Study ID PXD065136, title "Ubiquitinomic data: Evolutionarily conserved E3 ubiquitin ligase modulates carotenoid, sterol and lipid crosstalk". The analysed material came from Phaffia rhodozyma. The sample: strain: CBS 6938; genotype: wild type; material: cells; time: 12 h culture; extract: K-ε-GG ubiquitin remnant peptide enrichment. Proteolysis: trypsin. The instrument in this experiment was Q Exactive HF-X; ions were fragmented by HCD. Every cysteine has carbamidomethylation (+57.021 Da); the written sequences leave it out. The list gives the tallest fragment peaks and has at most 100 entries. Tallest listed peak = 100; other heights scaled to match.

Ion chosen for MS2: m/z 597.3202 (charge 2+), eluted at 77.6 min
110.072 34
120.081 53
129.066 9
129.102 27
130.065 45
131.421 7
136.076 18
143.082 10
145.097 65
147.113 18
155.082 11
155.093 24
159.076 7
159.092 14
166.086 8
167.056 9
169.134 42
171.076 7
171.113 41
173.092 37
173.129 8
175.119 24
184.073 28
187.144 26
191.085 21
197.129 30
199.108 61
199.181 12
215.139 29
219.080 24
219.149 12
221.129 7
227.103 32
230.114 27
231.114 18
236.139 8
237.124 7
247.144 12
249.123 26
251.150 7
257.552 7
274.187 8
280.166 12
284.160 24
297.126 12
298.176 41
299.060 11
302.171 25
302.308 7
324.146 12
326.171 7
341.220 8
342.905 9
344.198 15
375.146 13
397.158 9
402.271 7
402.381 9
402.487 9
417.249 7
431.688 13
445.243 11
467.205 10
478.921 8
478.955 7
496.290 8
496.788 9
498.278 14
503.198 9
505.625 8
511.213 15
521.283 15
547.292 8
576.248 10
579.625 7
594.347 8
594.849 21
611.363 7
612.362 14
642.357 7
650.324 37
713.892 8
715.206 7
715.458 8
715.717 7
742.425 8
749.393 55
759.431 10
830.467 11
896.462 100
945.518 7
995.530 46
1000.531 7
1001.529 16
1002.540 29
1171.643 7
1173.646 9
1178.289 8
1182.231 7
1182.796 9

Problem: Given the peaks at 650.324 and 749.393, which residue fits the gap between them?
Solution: Measured gap 99.069 versus residue mass 99.068: a match to valine (V).

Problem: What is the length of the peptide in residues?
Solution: Residue count: 10.

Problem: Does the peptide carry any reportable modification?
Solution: No, nothing to report.

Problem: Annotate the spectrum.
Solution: 120.08 (immonium F) | 171.11 (a2) | 175.12 (y1) | 199.11 (b2) | 280.17 (b3-H2O) | 298.18 (b3) | 344.20 (int PVF) | 417.25 (a4) | 445.24 (b4) | 521.28 (y4) | 650.32 (y5) | 749.39 (y6) | 896.46 (y7) | 995.53 (y8)

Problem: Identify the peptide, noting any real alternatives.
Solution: {"TPVFVEQAFR": "99%"}